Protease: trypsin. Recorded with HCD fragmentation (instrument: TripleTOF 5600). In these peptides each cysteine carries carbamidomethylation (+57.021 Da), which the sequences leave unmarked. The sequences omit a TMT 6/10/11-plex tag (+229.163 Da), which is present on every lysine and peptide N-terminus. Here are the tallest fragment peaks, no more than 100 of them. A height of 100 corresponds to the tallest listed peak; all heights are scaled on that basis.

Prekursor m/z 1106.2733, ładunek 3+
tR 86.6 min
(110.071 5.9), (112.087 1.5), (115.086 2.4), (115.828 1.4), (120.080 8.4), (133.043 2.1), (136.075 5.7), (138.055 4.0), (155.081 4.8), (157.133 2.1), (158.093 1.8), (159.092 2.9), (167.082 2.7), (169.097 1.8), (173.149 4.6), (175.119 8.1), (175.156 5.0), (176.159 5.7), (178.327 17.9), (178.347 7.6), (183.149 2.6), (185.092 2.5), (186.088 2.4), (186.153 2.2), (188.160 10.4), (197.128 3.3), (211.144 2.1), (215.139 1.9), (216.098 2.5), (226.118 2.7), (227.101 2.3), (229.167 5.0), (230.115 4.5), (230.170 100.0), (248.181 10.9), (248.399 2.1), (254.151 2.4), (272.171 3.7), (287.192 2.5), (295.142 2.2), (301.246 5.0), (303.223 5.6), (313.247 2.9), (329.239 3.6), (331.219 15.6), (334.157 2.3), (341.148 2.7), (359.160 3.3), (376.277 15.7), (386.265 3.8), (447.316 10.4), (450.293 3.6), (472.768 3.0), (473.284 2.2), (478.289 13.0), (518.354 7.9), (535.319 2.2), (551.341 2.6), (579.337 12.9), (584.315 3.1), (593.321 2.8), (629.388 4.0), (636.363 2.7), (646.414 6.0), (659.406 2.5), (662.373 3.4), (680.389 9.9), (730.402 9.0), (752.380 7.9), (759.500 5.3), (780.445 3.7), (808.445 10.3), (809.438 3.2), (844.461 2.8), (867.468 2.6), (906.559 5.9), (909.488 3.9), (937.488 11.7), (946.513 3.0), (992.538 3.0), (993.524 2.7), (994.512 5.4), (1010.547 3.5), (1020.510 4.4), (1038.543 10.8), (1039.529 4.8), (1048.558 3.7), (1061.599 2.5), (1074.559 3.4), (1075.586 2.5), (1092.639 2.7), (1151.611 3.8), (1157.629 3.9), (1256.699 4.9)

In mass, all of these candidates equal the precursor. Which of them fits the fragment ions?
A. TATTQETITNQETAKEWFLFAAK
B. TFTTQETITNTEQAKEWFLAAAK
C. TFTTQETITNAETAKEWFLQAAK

The peptide is TFTTQETITNAETAKEWFLQAAK (C).

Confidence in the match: 99%
Peak labels:
| m/z | ion |
|---|---|
| 376.277 | y(1) |
| 447.316 | y(2) |
| 518.354 | y(3) |
| 646.414 | y(4) |
| 759.500 | y(5) |
| 906.559 | y(6) |
| 1092.639 | y(7) |
| 331.219 | b(1) |
| 478.289 | b(2) |
| 579.337 | b(3) |
| 680.389 | b(4) |
| 808.445 | b(5) |
| 937.488 | b(6) |
| 1038.543 | b(7) |
| 1151.611 | b(8) |
| 1048.558 | b(15) 2+ |
| 629.388 | y(4)-NH3 |
| 662.373 | b(4)-H2O |
| 1020.510 | b(7)-H2O |
| 303.223 | a(1) |
| 450.293 | a(2) |
| 551.341 | a(3) |
| 780.445 | a(5) |
| 909.488 | a(6) |
| 1010.547 | a(7) |
| 341.148 | internal-TQE-H2O |
| 359.160 | internal-TQE |
| 120.080 | immonium F |
| 159.092 | immonium W |
| 230.170 | whole tag |